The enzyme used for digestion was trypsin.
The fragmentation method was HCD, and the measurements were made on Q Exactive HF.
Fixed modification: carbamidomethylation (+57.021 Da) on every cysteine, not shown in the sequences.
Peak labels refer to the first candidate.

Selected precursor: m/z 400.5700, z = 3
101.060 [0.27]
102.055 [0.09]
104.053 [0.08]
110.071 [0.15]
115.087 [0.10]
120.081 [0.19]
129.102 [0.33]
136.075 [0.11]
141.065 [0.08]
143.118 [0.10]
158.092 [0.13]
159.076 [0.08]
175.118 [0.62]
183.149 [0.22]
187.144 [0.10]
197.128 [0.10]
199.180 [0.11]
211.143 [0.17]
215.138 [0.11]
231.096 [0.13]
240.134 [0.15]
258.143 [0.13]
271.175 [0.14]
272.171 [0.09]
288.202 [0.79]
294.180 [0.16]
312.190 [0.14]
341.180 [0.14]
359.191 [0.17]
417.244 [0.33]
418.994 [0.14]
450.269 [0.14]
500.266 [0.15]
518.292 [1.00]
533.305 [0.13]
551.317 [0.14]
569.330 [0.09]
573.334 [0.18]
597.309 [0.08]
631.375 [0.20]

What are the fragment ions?
y_1 +R at 175.118 | y_2 +I at 288.202 | y_3 +E at 417.244 | y_4 +T at 518.292 | y_5 +I at 631.375 | b_2 +EK at 258.143 | b_5 +PLT at 569.330 | y_1-NH3 at 158.092 | y_2-NH3 at 271.175 | b_2-H2O at 240.134 | b_4-H2O at 450.269 | b_5-H2O at 551.317 | a_1 at 102.055 | internal PL-CO at 183.149 | internal LT-CO at 187.144 | internal LT-H2O at 197.128 | internal PL at 211.143 | internal LT at 215.138 | internal TE at 231.096 | internal PLT-H2O at 294.180 | internal PLT at 312.190

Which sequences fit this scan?
EKPLTITEIR - 0.99